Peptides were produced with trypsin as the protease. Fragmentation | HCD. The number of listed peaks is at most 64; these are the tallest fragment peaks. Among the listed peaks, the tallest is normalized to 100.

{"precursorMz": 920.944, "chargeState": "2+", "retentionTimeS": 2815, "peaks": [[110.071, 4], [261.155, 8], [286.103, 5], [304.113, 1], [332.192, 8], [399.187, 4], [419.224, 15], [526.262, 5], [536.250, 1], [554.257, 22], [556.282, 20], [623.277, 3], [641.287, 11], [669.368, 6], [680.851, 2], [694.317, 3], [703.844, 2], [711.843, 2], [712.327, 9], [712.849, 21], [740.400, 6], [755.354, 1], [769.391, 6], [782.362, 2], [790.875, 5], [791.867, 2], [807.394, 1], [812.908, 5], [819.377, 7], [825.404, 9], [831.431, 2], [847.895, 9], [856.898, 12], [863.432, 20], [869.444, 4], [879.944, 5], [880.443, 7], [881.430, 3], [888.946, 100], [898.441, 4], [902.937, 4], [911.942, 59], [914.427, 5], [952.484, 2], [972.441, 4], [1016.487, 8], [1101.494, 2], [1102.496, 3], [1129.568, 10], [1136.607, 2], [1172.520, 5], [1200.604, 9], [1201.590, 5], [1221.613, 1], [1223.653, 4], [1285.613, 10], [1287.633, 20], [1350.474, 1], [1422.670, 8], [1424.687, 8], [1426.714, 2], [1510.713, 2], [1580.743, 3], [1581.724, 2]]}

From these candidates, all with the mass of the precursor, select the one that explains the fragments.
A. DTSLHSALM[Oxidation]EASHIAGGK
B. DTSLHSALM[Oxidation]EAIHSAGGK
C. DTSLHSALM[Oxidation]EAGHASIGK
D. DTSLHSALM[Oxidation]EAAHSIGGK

DTSLHSALM[Oxidation]EAIHSAGGK, choice B. For the b and y ions, the match counts are 27 for A, 32 for B, 22 for C and 25 for D.

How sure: near certain
Labelled peaks: 110.071 (imm(H)), 261.155 (y(3)), 286.103 (b(3)-H2O), 304.113 (b(3)), 332.192 (y(4)), 399.187 (b(4)-H2O), 419.224 (y(5)), 526.262 (a(5)), 536.250 (b(5)-H2O), 554.257 (b(5)), 556.282 (y(6)), 623.277 (b(6)-H2O), 641.287 (b(6)), 669.368 (y(7)), 680.851 (y(14)-CH4SO++), 694.317 (b(7)-H2O), 703.844 (y(14)-H2O++), 711.843 (b(13)++), 712.327 (b(7)), 712.849 (y(14)++), 740.400 (y(8)), 755.354 (b(14)++), 769.391 (y(15)++), 790.875 (b(15)++), 807.394 (b(8)-H2O), 812.908 (y(16)++), 819.377 (b(16)++), 825.404 (b(8)), 831.431 (y(17)-CH4SO++), 847.895 (b(17)++), 863.432 (y(17)++), 869.444 (y(9)), 888.946 (p-CH4SO++), 911.942 (p-H2O++), 952.484 (y(10)-CH4SO), 972.441 (b(9)), 1016.487 (y(10)), 1101.494 (b(10)), 1129.568 (y(11)), 1136.607 (y(12)-CH4SO), 1172.520 (b(11)), 1200.604 (y(12)), 1221.613 (b(12)-CH4SO), 1285.613 (b(12)), 1287.633 (y(13)), 1422.670 (b(13)), 1424.687 (y(14)), 1580.743 (b(15))